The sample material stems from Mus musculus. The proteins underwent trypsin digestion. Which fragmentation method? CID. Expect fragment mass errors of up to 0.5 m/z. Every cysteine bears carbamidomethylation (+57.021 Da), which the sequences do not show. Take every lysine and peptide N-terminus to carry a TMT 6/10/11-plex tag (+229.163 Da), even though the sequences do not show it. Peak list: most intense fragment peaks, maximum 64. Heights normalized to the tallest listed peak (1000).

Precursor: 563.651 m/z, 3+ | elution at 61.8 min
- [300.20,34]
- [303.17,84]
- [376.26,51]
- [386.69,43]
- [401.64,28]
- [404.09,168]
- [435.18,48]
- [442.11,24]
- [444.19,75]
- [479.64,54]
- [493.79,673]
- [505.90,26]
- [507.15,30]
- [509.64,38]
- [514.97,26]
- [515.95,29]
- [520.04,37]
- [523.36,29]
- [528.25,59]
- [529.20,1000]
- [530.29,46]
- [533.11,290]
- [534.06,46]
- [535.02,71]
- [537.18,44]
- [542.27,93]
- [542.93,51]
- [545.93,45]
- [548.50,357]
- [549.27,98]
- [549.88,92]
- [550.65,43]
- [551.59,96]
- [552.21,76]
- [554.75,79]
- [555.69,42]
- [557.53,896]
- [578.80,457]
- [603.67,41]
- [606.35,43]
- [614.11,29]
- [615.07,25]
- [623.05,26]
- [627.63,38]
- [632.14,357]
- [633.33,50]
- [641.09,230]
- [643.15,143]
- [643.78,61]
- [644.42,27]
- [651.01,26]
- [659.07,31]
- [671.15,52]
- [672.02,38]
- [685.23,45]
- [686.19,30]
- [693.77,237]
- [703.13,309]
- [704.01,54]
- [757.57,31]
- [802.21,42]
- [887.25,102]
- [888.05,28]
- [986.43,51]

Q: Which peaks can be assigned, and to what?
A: 303.17: y2+ +QR; 404.09: y3+ +T; 533.11: y4+ +E; 632.14: y5+ +V; 703.13: y6+ +A; 802.21: y7+ +V; 401.64: y7++; 509.64: y9++ +TD; 671.15: b5+; 887.25: b7+ +TD; 986.43: b8+ +V; 493.79: b8++; 529.20: b9++ +A; 578.80: b10++ +V; 643.15: b11++ +E; 693.77: b12++ +T; 557.53: parent-H2O+++; 534.06: y4+ iso1; 633.33: y5+ iso1; 704.01: y6+ iso1; 888.05: b7+ iso1

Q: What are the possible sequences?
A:
* LAGSLTDVAVETQR, very strong

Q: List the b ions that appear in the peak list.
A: b5, b7, b8, b9, b10, b11 and b12.

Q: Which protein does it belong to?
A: Small G protein signaling modulator 3 (Sgsm3, Q8VCZ6), residues 357 to 370.

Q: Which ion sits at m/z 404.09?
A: Peak at m/z 404.09, assigned y3+: the last 3 residues (TQR), charge 1+.

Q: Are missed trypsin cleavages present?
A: No, none.